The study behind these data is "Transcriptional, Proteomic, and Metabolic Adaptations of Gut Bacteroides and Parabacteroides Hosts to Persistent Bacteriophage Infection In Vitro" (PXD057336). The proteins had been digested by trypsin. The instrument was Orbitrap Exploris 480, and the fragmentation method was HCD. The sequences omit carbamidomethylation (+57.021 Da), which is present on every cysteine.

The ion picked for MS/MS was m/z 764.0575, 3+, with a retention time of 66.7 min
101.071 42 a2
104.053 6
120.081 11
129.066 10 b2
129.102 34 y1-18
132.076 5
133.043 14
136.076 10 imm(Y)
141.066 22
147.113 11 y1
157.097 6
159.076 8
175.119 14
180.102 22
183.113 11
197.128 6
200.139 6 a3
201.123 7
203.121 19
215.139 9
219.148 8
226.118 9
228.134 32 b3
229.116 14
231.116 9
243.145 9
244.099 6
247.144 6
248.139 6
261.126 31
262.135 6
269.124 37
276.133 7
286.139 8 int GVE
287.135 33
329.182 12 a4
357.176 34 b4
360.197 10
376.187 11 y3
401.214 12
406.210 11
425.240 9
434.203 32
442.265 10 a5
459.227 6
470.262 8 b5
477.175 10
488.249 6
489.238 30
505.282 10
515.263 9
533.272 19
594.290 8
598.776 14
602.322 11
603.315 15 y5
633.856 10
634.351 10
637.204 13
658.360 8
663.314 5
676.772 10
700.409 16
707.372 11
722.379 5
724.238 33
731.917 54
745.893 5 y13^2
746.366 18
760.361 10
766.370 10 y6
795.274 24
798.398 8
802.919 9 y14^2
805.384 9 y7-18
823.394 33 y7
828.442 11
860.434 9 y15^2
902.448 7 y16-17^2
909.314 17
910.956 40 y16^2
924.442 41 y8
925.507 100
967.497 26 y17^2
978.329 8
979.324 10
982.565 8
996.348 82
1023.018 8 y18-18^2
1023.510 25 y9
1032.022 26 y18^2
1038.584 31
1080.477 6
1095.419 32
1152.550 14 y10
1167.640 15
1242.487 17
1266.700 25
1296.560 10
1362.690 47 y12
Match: AGVEITN[Deamidated]NKPIEVTGYNINDK (highly likely); alternatively AGVEITNN[Deamidated]KPIEVTGYNINDK (less likely)
Precursor error: +0.8 ppm; Bond coverage: 16 of 20; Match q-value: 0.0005; Measured neutral mass: 2289.151 Da